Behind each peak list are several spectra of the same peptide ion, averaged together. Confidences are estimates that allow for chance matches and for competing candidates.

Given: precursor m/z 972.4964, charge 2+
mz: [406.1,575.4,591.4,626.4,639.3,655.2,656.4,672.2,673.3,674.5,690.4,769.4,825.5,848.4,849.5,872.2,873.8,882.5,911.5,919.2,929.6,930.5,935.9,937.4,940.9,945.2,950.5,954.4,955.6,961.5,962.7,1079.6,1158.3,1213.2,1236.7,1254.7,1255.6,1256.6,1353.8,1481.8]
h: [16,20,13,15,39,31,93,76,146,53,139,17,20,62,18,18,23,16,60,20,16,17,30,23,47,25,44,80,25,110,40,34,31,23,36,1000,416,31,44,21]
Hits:
- NSNM(+15.99)QVPPVITEIVSGSR (0.90)
Mods: oxidation on M4 | Chemical formula: C81H138N24O29S | Calculated monoisotopic mass: 1942.9782 Da | Protein's organism: Schizosaccharomyces pombe
Assignments: 1254.7 is y(12), 1255.6 is y(12) iso1, 673.3 is b(6)-NH3, 690.4 is b(6), 961.5 is y(9), 672.2 is b(6)-H2O, 848.4 is y(8), 1353.8 is y(13), 1236.7 is y(12)-H2O, 1079.6 is b(10)-NH3, 1481.8 is y(14), 849.5 is y(8) iso1, 769.4 is b(7)-H2O

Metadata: Species of origin: Schizosaccharomyces pombe. The fragmentation method was CID. Fragment masses are of low resolution, good to about 0.5 m/z.